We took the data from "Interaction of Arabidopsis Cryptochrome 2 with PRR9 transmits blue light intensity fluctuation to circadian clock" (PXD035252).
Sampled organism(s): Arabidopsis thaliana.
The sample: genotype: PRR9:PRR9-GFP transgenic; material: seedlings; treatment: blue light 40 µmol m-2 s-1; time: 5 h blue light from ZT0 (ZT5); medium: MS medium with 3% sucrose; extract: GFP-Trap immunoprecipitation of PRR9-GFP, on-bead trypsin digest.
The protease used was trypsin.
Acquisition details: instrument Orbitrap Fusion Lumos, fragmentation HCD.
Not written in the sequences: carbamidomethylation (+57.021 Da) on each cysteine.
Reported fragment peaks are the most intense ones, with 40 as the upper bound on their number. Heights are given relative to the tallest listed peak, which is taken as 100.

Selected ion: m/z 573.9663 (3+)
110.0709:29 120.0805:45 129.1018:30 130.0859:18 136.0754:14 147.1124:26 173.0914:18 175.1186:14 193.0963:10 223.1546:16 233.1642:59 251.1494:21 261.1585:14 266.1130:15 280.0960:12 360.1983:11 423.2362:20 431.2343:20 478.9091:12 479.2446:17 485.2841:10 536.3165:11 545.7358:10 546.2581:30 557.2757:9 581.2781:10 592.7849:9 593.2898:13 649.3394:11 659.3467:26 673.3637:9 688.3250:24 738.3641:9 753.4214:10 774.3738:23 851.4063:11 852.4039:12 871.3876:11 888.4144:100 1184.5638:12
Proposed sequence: TALHIAACEGHVDVVK, high, 99%
PTMs: only the fixed ones | Elemental formula: C74H122N22O23S | Precursor error: -0.2 ppm | Bond coverage: 9 of 15
What each peak is: {"147.1124": "y1", "753.4214": "y7", "557.2757": "y10 2+", "1184.5638": "y11", "592.7849": "y11 2+", "649.3394": "y12 2+", "478.9091": "y13 3+", "173.0914": "b2", "423.2362": "b4", "536.3165": "b5", "581.2781": "b11 2+", "688.3250": "b13 2+", "129.1018": "y1-H2O", "130.0859": "y1-NH3", "110.0709": "immonium H", "479.2446": "y13 3+ 13C", "593.2898": "y11 2+ 13C"}